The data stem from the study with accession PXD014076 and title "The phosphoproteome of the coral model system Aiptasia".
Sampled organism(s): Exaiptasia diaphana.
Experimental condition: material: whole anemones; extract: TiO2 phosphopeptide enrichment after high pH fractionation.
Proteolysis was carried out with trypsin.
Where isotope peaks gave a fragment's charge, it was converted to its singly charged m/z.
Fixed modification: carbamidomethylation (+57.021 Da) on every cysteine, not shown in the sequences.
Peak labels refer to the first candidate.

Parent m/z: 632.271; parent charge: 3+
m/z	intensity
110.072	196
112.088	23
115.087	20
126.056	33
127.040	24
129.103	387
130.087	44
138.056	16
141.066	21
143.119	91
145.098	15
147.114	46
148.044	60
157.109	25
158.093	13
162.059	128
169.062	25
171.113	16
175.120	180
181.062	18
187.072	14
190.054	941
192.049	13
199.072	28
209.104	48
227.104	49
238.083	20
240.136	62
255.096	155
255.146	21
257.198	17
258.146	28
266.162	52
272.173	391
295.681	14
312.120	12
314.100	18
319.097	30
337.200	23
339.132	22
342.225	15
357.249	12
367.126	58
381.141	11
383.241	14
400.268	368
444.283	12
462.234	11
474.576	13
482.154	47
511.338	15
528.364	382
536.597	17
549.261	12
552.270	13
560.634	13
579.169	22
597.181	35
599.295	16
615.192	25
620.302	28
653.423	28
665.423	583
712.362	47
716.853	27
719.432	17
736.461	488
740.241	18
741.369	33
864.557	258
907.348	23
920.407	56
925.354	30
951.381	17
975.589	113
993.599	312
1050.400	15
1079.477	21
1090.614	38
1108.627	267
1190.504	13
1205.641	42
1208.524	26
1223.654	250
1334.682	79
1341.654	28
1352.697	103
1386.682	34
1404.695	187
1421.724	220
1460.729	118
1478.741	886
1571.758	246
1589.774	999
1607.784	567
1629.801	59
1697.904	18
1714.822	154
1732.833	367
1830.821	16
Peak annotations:
175.120: y1 +R
272.173: y2 +P
400.268: y3 +K
528.364: y4 +K
665.423: y5 +H
736.461: y6 +A
864.557: y7 +K
993.599: y8 +E
1108.627: y9 +D
1223.654: y10 +D
1352.697: y11 +E
190.054: b1 +(+42.01)-M(+15.99)
319.097: b2 +E
157.109: y1-H2O
158.093: y1-NH3
255.146: y2-NH3
383.241: y3-NH3
511.338: y4-NH3
719.432: y6-NH3
975.589: y8-H2O
1090.614: y9-H2O
1205.641: y10-H2O
1334.682: y11-H2O
1421.724: y12-H3PO4
1478.741: y13-H3PO4
1607.784: y14-H3PO4
255.096: b2-CH4SO
312.120: b3-CH4SO
162.059: a1
169.062: EG-H2O internal
187.072: EG internal
209.104: AH internal
240.136: EK-H2O internal
257.198: KK internal
258.146: EK internal
266.162: HK internal
337.200: KAH internal
110.072: imm. H
112.088: imm. R-NH3
Matches:
1. (+42.01)-M(+15.99)EGS(+79.97)EDDEKAHKKPR (confident, 99%)
Modified residues: acetylation on the N-terminus, oxidation on M1 and phosphorylation on S4
Monoisotopic mass: 1893.7928 Da
Order not fixed by the main ion series: G3-S4